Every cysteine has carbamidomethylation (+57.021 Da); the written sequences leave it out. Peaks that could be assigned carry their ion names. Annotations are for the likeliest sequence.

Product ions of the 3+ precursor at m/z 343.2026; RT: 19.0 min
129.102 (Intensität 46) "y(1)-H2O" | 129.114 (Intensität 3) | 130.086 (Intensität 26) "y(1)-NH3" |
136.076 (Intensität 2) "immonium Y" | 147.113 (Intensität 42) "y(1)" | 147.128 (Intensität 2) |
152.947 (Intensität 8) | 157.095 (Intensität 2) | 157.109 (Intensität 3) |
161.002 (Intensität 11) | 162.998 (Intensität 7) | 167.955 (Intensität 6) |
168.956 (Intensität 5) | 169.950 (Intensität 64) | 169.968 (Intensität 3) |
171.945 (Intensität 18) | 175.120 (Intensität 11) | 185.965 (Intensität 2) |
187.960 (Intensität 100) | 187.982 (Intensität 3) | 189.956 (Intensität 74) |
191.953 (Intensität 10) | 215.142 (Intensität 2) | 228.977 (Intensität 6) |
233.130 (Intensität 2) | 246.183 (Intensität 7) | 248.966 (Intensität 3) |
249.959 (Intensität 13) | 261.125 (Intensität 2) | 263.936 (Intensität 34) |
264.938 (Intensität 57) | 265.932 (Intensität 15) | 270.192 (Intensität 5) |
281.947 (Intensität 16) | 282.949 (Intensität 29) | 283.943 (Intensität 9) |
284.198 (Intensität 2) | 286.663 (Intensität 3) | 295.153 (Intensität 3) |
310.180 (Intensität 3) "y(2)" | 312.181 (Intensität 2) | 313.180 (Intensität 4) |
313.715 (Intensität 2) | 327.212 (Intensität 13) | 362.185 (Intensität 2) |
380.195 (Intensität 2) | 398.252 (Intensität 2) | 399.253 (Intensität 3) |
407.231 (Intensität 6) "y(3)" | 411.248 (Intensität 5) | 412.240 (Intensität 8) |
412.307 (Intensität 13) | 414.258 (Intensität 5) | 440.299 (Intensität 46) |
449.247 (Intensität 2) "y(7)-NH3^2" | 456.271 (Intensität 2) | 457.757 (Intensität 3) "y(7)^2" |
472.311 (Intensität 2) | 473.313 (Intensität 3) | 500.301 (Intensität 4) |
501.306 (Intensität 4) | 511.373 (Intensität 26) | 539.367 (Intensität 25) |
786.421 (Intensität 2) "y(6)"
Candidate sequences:
1) LKELHPYK - strong, 90%
Modifications: none
Molecular formula: C49H78N12O12
Intensity explained: 16%
Precursor neutral mass: 1026.586 Da
Residues whose order the peaks leave open: E3-H5

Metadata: Conditions of this sample: organism: Metallosphaera javensis; material: whole cells; treatment: none (host monoculture). Protease for the digest: trypsin. Instrument: Orbitrap Exploris 480, HCD.